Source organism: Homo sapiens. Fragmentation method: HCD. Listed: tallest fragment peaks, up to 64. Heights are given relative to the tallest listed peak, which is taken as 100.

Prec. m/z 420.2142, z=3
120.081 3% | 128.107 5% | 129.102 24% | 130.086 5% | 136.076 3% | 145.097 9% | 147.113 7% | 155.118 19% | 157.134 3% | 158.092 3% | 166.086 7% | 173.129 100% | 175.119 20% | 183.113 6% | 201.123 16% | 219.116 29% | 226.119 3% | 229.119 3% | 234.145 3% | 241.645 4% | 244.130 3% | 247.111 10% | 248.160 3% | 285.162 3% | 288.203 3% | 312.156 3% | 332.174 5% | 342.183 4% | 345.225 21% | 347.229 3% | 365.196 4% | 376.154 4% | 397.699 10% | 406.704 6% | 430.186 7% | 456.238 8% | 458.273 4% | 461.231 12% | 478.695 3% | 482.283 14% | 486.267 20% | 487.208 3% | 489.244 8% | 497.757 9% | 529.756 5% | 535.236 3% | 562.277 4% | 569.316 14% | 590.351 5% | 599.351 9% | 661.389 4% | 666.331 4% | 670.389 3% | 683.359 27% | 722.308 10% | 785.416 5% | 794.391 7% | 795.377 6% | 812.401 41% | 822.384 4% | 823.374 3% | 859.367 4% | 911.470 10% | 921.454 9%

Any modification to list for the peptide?
Yes. Modification list: oxidation on M3.

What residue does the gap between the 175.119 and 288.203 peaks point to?
Observed difference: 113.084. Matching residue: leucine or isoleucine (L/I). Residue mass: 113.084.

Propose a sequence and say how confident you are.
TVM(ox)VENSHGLR (99%)

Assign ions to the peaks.
158.092: y1-NH3
173.129: a2
175.119: y1
183.113: b2-H2O
201.123: b2
219.116: internal-VM(ox)-CO
229.119: internal-VE
241.645: y4 2+
247.111: internal-VM(ox)
285.162: y5 2+
288.203: y2
342.183: y6 2+
345.225: y3
376.154: internal-M(ox)VE
397.699: y7-H2O 2+
406.704: y7 2+
456.238: y8 2+
482.283: y4
497.757: y9-CH4SO 2+
529.756: y9 2+
569.316: y5
666.331: y6-NH3
683.359: y6
794.391: y7-H2O
795.377: y7-NH3
812.401: y7
911.470: y8

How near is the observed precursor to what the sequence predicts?
With a calculated m/z of 420.2118, the error comes to +5.7 ppm.

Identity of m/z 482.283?
m/z 482.283 is y4: the last 4 residues (HGLR), charge 1+.